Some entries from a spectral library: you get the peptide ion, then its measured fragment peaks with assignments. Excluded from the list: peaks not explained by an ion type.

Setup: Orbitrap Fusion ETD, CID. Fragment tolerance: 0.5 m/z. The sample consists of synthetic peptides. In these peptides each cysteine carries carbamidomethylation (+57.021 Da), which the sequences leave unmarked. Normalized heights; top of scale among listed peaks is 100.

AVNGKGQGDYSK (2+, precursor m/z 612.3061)
1) 397.25	33 y(3)
2) 398.25	7 y(3) 13C
3) 470.43	12 b(5) or y(9)++
4) 527.21	65 y(10)++ or b(6)
5) 569.32	16 y(5)
6) 570.25	6 y(5) 13C
7) 603.01	100 parent-H2O++
8) 655.38	5 b(7)
9) 697.35	7 y(6)
10) 754.38	60 y(7)
11) 755.34	18 y(7) 13C
12) 810.33	5 b(9)-NH3
13) 827.42	45 b(9)
14) 828.47	9 b(9) 13C
15) 882.38	6 y(8)
16) 939.41	20 y(9)
17) 940.46	9 y(9) 13C
18) 990.52	6 b(10)
19) 1053.50	18 y(10)
20) 1054.55	7 y(10) 13C
21) 1077.46	9 b(11)
Probability: 99%

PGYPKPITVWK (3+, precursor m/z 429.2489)
1) 129.15	19 y(1)-H2O
2) 272.25	11 b(5)++
3) 316.17	8 y(2)-NH3
4) 318.16	16 b(3)
5) 320.78	15 b(6)++
6) 333.20	9 y(2)
7) 372.40	100 y(6)++
8) 377.36	15 b(7)++
9) 387.19	12 a(4)
10) 484.95	26 y(8)++
11) 533.32	41 y(4)
12) 534.40	18 y(4) 13C
13) 543.33	34 b(5)
14) 544.28	11 b(5) 13C
15) 566.49	30 y(9)++
16) 570.43	8 b(10)++
17) 595.00	73 y(10)++
18) 646.42	16 y(5)
19) 743.43	37 y(6)
20) 744.44	19 y(6) 13C
Probability: 99%